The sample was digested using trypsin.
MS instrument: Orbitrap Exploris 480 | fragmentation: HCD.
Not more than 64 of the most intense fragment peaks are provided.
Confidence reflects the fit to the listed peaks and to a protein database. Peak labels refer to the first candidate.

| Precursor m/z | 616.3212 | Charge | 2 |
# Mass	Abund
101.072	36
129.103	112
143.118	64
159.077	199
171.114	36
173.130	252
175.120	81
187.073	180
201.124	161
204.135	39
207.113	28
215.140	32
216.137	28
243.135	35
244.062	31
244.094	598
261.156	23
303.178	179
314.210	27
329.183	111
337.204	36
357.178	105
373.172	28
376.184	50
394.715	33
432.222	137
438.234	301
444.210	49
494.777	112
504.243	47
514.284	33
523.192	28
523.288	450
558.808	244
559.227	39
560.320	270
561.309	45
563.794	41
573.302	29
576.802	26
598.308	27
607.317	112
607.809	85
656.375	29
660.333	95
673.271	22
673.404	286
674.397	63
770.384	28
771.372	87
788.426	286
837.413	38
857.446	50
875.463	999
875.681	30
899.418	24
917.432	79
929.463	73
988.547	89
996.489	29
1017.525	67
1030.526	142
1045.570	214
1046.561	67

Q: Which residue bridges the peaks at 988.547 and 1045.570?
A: The gap is 57.023, which matches glycine (G), residue mass 57.021.

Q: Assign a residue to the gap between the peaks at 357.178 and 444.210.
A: The distance between the peaks is 87.032, which fits the residue mass of serine (S), 87.032.

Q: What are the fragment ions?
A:
175.120 y1
303.178 y2
432.222 y3
560.320 y4
673.404 y5
337.204 y5^2
788.426 y6
394.715 y6^2
875.463 y7
438.234 y7^2
988.547 y8
494.777 y8^2
1045.570 y9
523.288 y9^2
558.808 y10^2
187.073 b2
244.094 b3
357.178 b4
444.210 b5
929.463 b9
656.375 y5-NH3
857.446 y7-H2O
514.284 y9-H2O^2
159.077 a2
329.183 a4
607.317 precursor-H2O^2
607.809 precursor-NH3^2
143.118 GL-CO internal
171.114 GL internal
173.130 LS-CO internal
201.124 LS internal
373.172 GLSD internal
101.072 Q immonium

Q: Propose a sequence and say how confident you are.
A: DAGLSDIKEQR
How sure: 0.99

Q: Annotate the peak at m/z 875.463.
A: m/z 875.463, ion y7, the last 7 residues (SDIKEQR), charge 1+.

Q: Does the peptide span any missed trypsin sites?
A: 1 left uncut: after K8.

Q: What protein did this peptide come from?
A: Cobalt ABC transporter, inner membrane subunit CbiQ (DEACI_1324, A0A8S0WX18), residues 234 to 244.